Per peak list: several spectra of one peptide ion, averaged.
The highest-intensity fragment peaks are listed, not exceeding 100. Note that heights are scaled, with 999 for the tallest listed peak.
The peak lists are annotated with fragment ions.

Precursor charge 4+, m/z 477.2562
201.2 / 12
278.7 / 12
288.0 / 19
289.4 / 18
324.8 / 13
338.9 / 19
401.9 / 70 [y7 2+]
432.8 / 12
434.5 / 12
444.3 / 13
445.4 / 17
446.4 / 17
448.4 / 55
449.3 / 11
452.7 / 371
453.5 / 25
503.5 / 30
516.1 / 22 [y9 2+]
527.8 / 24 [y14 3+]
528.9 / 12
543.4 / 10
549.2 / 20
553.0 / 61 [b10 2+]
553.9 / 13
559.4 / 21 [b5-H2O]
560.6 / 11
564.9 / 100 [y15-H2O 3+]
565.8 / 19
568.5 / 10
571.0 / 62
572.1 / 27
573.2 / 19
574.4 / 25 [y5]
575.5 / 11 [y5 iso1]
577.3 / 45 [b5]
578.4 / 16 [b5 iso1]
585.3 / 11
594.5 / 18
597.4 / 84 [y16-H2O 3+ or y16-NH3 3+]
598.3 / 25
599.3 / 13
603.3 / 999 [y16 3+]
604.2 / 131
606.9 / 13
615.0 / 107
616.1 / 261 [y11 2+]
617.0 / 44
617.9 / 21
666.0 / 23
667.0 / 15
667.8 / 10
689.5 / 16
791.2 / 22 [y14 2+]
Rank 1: VPENHVSLIDIDEARAK
Match confidence: 99%
Modified residues: none | Elemental formula: C82H136N24O28 | Explained intensity: 57% | Bonds covered: 7 of 16 | Organism: Schizosaccharomyces pombe | Order not fixed by the main ion series: P2-E3, N4-H5, S7-L8, I9-D10, I11-D12, E13-K17

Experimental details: The sample under study is from Schizosaccharomyces pombe. The method of fragmentation was CID. Fragment tolerance: 0.5 m/z.